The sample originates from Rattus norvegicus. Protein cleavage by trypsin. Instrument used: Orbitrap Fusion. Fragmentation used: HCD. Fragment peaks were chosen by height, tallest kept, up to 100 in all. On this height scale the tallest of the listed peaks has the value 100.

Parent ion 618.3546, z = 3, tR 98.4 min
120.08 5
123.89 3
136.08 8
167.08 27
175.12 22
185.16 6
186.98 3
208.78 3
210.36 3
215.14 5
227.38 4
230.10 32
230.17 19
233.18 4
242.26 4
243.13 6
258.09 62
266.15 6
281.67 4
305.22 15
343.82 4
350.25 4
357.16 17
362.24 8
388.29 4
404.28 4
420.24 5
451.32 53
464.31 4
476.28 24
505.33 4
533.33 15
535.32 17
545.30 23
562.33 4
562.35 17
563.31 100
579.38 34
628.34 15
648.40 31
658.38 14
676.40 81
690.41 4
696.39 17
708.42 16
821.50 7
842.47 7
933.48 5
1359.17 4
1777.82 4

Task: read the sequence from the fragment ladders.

Given a precursor m/z of 618.3546 and a charge of 3+, the neutral mass equals 1852.042 Da.

y ladder (C-terminus first), start = water + proton (19.018):
y1 451.32: +432.30 = K(+304.21)
y2 579.38: +128.06 = Q
y3 708.42: +129.04 = E
y4 821.50: +113.08 = L/I
Mass difference, last y ion to MH+: 1031.55 = a stretch that the mass alone does not identify

b fragments, read from the N-terminus, starting with one proton (1.007):
b1 362.24: +361.23 = G with the terminal +304.21
b2 476.28: +114.04 = N
b3 563.31: +87.03 = S
b4 676.40: +113.09 = L/I
b6 933.48: +257.08 = possibly C(+57.02) + P

From b 933.48, y 821.50 and the neutral mass: 99.08 = V

What the steps support is [TMTpro]-GNSL[gap 257.08]VLEQK[TMTpro]; they leave the rest open. Any L could be I.

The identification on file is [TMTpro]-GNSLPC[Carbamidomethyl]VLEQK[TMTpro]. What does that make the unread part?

PC[Carbamidomethyl] accounts for the 257.08 gap (calc. 257.083).
The peptide's calculated mass is 1852.037 Da.

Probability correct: 99%
Fragment assignments: 563.31 (b3), 676.40 (b4), 258.09 (int. PC[Carbamidomethyl]), 451.32 (y1), 579.38 (y2), 230.10 (int. PC[Carbamidomethyl]-CO), 648.40 (a4), 476.28 (b2), 545.30 (b3-H2O), 357.16 (int. PC[Carbamidomethyl]V), 562.35 (y2-NH3), 535.32 (a3), 708.42 (y3), 305.22 (whole tag), 658.38 (b4-H2O), 362.24 (b1), 821.50 (y4), 243.13 (int. LE), 215.14 (int. LE-CO), 933.48 (b6), 690.41 (y3-H2O)